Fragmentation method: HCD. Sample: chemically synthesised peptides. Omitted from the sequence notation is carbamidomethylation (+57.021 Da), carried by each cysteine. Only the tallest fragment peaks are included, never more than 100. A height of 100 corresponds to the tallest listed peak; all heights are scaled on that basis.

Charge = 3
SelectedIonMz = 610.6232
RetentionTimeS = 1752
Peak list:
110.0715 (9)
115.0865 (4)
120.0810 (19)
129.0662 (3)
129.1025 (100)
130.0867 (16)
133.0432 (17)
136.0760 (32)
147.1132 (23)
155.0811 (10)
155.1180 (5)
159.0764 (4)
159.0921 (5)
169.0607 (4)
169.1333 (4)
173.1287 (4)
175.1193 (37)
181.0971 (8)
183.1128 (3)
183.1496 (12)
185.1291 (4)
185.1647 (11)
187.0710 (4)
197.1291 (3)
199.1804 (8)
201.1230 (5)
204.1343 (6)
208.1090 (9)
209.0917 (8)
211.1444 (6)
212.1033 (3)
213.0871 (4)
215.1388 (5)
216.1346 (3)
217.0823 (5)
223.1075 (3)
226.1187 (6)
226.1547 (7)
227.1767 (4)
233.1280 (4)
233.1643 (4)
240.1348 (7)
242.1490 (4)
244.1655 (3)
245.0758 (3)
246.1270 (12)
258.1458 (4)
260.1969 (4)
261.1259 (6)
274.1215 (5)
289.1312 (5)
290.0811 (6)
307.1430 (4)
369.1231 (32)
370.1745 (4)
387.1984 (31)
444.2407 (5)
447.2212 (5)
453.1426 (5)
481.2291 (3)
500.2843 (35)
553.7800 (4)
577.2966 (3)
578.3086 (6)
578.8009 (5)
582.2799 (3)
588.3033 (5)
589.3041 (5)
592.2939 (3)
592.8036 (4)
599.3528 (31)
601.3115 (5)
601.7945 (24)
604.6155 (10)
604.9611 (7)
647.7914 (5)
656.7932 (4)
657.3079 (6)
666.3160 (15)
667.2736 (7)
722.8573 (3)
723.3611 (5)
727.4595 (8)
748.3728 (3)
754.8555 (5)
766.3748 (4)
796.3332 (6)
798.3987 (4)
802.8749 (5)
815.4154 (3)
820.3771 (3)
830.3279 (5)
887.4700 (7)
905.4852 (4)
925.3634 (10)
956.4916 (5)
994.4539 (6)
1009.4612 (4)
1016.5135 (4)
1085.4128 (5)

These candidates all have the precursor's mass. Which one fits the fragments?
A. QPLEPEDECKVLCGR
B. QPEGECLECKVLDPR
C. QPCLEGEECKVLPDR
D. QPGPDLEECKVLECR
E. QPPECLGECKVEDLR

Candidate C.

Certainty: high
Fragment matches:
- y_1, 175.1193
- y_3, 387.1984
- y_4, 500.2843
- y_5, 599.3528
- y_7, 887.4700
- y_7++, 444.2407
- y_8, 1016.5135
- y_10++, 601.7945
- y_11++, 666.3160
- y_12++, 722.8573
- y_13++, 802.8749
- b_2, 226.1187
- y_3-NH3, 370.1745
- y_11-H2O++, 657.3079
- b_2-H2O, 208.1090
- b_2-NH3, 209.0917
- b_3-NH3, 369.1231
- b_4-H2O, 481.2291
- b_7-H2O, 796.3332
- b_8-H2O, 925.3634
- b_9-H2O, 1085.4128
- b_11-H2O++, 656.7932
- precursor-H2O+++, 604.6155
- imm. C(cam), 133.0432
- y_12++ iso1, 723.3611